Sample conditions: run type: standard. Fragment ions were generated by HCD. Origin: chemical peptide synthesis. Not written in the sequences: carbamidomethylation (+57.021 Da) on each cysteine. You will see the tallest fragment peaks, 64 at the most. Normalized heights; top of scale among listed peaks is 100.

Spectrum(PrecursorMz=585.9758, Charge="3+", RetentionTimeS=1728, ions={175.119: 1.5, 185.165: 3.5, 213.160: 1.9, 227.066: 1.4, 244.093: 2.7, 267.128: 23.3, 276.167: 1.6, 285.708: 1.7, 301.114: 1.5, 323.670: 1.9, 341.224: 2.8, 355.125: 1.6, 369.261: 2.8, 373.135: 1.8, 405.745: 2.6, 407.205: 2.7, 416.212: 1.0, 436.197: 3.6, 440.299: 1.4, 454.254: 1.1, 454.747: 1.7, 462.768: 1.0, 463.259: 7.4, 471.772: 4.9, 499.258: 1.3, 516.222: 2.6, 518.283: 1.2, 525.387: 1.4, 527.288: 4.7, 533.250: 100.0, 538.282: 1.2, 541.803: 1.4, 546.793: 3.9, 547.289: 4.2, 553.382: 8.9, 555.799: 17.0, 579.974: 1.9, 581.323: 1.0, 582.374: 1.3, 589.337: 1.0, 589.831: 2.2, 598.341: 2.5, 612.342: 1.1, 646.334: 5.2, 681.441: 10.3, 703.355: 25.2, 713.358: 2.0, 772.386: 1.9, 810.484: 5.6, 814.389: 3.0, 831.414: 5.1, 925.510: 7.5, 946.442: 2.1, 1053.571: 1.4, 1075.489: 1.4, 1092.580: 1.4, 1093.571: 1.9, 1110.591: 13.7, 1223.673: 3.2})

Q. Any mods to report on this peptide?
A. No, none to report.

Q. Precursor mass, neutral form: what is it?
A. From (m/z − 1.00728) × 3 we get 1754.906 Da.

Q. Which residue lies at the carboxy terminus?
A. Arginine (R)

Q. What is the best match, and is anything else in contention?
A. VLRALQEDQGLPCTR [99%]

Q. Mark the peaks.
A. 533.250 y4; 703.355 y6; 267.128 y4++; 555.799 b10++; 1110.591 b10; 681.441 b6; 553.382 b5; 925.510 b8; 463.259 b8++; 810.484 b7; 646.334 y5; 831.414 y7; 527.288 b9++; 547.289 b10-NH3++; 546.793 b10-H2O++; 436.197 y3; 185.165 a2; 1223.673 b11; 814.389 y7-NH3; 341.224 b6++; 369.261 b3; 244.093 internal-DQ; 407.205 y7-H2O++; 516.222 y4-NH3; 405.745 b7++; 946.442 y8; 323.670 y5++; 772.386 y13++; 579.974 precursor-H2O+++; 1093.571 b10-NH3; 213.160 b2; 373.135 internal-QED; 454.747 b8-NH3++; 355.125 internal-QED-H2O; 276.167 y2; 175.119 y1; 301.114 internal-DQG; 1075.489 y9; 440.299 b4; 1092.580 b10-H2O; 525.387 a5; 1053.571 b9; 518.283 b9-H2O++; 612.342 b11++; 454.254 b8-H2O++; 416.212 y7++

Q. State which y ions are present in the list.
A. y1, y2, y3, y4, y5, y6, y7, y8, y9 and y13.

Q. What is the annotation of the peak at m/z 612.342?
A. m/z 612.342 is identified as b11++, representing the first 11 residues (VLRALQEDQGL), charge 2+.

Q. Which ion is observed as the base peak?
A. The identity of the m/z 533.250 peak is y4: the last 4 residues (PCTR), charge 1+.